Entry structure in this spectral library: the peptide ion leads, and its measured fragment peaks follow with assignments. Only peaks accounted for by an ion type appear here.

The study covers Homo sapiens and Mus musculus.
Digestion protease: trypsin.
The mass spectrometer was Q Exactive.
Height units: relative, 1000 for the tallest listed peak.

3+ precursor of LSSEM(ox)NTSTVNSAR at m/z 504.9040
moz=158.093 relInt=49 assignment=y1-NH3
moz=171.077 relInt=46 assignment=internal TS-H2O
moz=173.129 relInt=313 assignment=a2
moz=175.119 relInt=133 assignment=y1
moz=189.087 relInt=25 assignment=internal TS
moz=201.123 relInt=304 assignment=b2
moz=217.082 relInt=27 assignment=internal SE
moz=229.132 relInt=19 assignment=y2-NH3
moz=246.156 relInt=43 assignment=y2
moz=262.086 relInt=57 assignment=internal M(ox)N
moz=270.145 relInt=53 assignment=b3-H2O
moz=316.159 relInt=31 assignment=y3-NH3
moz=333.188 relInt=210 assignment=y3
moz=429.224 relInt=50 assignment=y4-H2O
moz=430.206 relInt=198 assignment=y4-NH3
moz=447.232 relInt=1000 assignment=y4
moz=546.301 relInt=523 assignment=y5
moz=647.346 relInt=637 assignment=y6
moz=734.378 relInt=517 assignment=y7
Chance of being right: 0.99